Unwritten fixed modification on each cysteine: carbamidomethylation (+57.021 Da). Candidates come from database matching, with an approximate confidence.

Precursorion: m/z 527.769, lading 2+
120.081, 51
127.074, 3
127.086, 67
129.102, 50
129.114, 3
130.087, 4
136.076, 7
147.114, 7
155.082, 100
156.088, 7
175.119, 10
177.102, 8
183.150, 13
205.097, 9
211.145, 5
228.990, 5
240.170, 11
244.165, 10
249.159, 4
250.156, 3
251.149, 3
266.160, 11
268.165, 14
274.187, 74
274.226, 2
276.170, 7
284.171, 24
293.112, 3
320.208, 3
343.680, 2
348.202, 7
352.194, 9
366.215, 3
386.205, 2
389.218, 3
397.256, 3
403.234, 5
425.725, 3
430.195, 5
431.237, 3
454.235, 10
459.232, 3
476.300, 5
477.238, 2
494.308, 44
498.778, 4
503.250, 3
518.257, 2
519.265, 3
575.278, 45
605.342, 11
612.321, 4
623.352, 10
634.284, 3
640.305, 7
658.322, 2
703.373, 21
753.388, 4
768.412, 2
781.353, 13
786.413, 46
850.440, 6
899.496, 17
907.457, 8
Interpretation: FGFKGEDVR
Chance of being right: 0.99
Competing matches: none close
Intensity explained: 34% | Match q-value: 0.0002 | Observed mass: 1053.523 Da | Order not shown by the fragments: none
Explained peaks: 274.187 (y2), 120.081 (immonium F), 575.278 (y5), 703.373 (y6), 781.353 (b7), 175.119 (y1), 454.235 (y8++), 205.097 (b2), 352.194 (y6++), 907.457 (y8), 177.102 (a2), 850.440 (y7), 430.195 (internal-KGED), 425.725 (y7++), 389.218 (y3), 129.114 (immonium R), 518.257 (y4), 343.680 (y6-NH3++)

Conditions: The protease used was trypsin. Note that the data were acquired on Orbitrap Exploris 480 with HCD fragmentation.